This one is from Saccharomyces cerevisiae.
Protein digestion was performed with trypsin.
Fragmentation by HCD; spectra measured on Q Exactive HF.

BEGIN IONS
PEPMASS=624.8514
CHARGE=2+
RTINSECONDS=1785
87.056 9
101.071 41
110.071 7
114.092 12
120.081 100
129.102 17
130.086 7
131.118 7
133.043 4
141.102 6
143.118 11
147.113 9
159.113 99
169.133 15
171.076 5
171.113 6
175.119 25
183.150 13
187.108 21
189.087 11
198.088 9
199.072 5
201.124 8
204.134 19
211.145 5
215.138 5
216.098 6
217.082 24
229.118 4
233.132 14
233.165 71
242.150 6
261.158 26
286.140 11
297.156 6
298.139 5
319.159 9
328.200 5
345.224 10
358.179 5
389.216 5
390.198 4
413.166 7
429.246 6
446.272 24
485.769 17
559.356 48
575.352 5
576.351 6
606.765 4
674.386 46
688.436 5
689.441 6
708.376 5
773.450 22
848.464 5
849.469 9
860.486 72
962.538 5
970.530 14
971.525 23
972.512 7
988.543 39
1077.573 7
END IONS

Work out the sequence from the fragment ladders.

Precursor m/z = 624.8514, charge = 2+, neutral mass = 1247.688 Da.

y ions in order from the C-terminus, measured from water plus a proton (19.018):
y1 175.119: +156.101 = R
y3 345.224: +170.105 = a gap consistent with A + V, or G + L/I
y4 446.272: +101.048 = T
y5 559.356: +113.084 = L/I
y6 674.386: +115.030 = D
y7 773.450: +99.064 = V
y8 860.486: +87.036 = S
y9 988.543: +128.057 = Q
End of the y ladder to MH+: 260.15 = a gap consistent with F + L/I

b-ion ladder, read starting at the N-terminus, from a single proton (1.007):
b2 261.158: +260.151 = a gap consistent with F + L/I
b3 389.216: +128.058 = Q

Combined: <260.151>QSVDLT<170.105>R. These steps give only the mass of each gap. Mass does not tell L from I, so L stands for either.

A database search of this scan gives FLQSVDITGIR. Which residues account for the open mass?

260.151 Da is FL, whose residues add up to 260.152.
170.105 Da is GI, whose residues add up to 170.106.
Total: 1247.687 Da calculated, 1247.688 Da from the precursor.

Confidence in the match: confident
Assignments:
y1 175.12
y3 345.22
y4 446.27
y5 559.36
y6 674.39
y7 773.45
y8 860.49
y9 988.54
b2 261.16
b3 389.22
y3-NH3 328.20
y4-NH3 429.25
y9-H2O 970.53
y9-NH3 971.53
y9-H2O^2 485.77
a2 233.17
int(GI-CO) 143.12
int(SV-CO) 159.11
int(GI) 171.11
int(SV) 187.11
int(QS-H2O) 198.09
int(DI-CO) 201.12
int(IT) 215.14
int(QS) 216.10
int(DI) 229.12
int(LQ) 242.15
Q immonium 101.07
F immonium 120.08